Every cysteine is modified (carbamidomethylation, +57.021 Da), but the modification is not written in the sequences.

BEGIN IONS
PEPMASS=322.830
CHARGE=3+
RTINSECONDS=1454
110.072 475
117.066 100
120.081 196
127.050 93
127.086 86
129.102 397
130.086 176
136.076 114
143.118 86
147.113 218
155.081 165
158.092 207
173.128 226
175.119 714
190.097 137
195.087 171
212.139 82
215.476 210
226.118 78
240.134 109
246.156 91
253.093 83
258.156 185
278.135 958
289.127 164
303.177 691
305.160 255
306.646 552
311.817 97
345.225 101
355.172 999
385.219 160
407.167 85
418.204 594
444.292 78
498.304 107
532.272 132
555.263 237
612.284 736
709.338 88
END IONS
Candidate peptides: {"GSIPGHN(+0.98)GAR": "almost certain"}
PTMs: deamidation on N7 | Calculated monoisotopic mass: 965.4679 Da | Explained intensity: 69% | Bonds covered: 7 of 9 | Stretches of unproven order: G1-I3
What each peak is:
m/z 355.172: y7^2
m/z 278.135: y5^2
m/z 612.284: y6
m/z 175.119: y1
m/z 303.177: y3
m/z 418.204: y4
m/z 306.646: y6^2
m/z 110.072: imm. H
m/z 555.263: y5
m/z 158.092: y1-NH3
m/z 195.087: internal-GH
m/z 155.081: internal-PG
m/z 240.134: b3-H2O
m/z 117.066: a2
m/z 127.050: b2-H2O
m/z 246.156: y2
m/z 709.338: y7
m/z 127.086: internal-PG-CO
m/z 407.167: internal-PGHN(+0.98)
m/z 253.093: internal-HN(+0.98)

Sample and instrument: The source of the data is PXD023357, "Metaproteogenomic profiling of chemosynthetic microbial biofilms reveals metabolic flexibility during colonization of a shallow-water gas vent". The peptides result from digestion with trypsin.